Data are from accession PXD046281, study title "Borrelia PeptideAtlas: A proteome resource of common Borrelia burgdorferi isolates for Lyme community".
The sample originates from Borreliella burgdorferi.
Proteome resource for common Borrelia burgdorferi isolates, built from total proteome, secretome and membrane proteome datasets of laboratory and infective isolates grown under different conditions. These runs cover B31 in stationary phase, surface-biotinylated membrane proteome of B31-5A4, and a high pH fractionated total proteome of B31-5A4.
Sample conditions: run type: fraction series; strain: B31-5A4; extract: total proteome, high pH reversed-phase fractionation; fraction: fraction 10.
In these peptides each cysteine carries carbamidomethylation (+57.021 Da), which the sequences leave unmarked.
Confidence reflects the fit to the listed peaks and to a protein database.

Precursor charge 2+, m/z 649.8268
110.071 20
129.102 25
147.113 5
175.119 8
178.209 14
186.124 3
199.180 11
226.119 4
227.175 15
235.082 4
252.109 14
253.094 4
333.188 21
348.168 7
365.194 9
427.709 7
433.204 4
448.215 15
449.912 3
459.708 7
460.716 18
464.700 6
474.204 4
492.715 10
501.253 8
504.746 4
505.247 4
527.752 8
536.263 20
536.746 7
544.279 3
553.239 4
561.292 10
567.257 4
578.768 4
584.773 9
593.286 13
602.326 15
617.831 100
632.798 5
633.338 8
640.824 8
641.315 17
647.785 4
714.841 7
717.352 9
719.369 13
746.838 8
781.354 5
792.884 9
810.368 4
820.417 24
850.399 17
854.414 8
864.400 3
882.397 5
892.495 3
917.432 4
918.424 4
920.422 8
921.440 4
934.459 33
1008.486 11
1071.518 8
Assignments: y1 +R (175.119), y3 +AS (333.188), y4 +N(deam) (448.215), y7 +SAI (719.369), y8 +T (820.417), y9 +N (934.459), y10 +H (1071.518), y10^2 (536.263), y11^2 +N (593.286), b3 +INH (365.194), y9-17 (917.432), y10-17^2 (527.752), y11-17^2 (584.773), b3-17 (348.168), precursor-18^2 (640.824), precursor-17^2 (641.315), Imm-H (110.071), y9-17+i (918.424)
Interpretation: INHNTSAIN(deam)ASR
Estimated confidence: 99%
Mass error: +1.2 ppm
Intensity explained: 35%
Bond coverage: 8 of 11
Measured neutral mass: 1297.639 Da
Order not fixed by the main ion series: S6-I8, A10-S11